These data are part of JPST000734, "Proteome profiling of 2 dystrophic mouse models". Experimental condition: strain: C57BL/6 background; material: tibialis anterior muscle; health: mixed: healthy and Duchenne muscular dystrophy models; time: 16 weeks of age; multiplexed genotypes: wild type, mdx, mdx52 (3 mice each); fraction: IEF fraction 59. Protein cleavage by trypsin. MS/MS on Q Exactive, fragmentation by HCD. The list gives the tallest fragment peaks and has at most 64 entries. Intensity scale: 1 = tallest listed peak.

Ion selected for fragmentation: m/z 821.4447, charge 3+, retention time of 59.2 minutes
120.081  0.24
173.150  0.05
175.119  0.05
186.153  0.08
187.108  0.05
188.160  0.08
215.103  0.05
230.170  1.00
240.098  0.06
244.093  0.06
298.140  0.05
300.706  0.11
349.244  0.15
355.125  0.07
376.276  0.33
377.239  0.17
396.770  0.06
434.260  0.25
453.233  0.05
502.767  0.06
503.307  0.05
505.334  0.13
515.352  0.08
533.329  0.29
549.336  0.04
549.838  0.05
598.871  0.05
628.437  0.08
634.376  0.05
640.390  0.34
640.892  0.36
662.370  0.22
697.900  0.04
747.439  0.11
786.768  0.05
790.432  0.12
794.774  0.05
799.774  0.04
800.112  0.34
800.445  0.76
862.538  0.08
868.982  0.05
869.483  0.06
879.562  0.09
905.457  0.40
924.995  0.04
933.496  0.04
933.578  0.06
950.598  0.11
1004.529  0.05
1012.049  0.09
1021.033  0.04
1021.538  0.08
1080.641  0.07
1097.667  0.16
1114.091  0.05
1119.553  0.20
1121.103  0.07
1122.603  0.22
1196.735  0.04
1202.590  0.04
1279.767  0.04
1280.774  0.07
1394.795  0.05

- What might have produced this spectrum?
  [TMT6plex]-FGVEQDVDM[Oxidation]VFASFIRK[TMT6plex]
Posterior probability: 99%

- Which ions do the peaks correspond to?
  376.276 → y1 +K[TMT6plex]
396.770 → y4^2 +FIR
879.562 → y5 +S
950.598 → y6 +A
1097.667 → y7 +F
549.336 → y7^2
1196.735 → y8 +V
598.871 → y8^2
377.239 → b1 +[TMT6plex]-F
434.260 → b2 +G
533.329 → b3 +V
662.370 → b4 +E
790.432 → b5 +Q
905.457 → b6 +D
1004.529 → b7 +V
1119.553 → b8 +D
515.352 → y2-NH3
628.437 → y3-NH3
862.538 → y5-NH3
933.578 → y6-NH3
1080.641 → y7-NH3
1279.767 → y9-CH4SO
1394.795 → y10-CH4SO
1202.590 → b9-CH4SO
349.244 → a1
505.334 → a3
634.376 → a4
800.112 → p-CH4SO^3
187.108 → int DV-CO
215.103 → int DV
244.093 → int QD
120.081 → immonium F
230.170 → tag ion
549.838 → y7^2 M+1
800.445 → p-CH4SO^3 M+1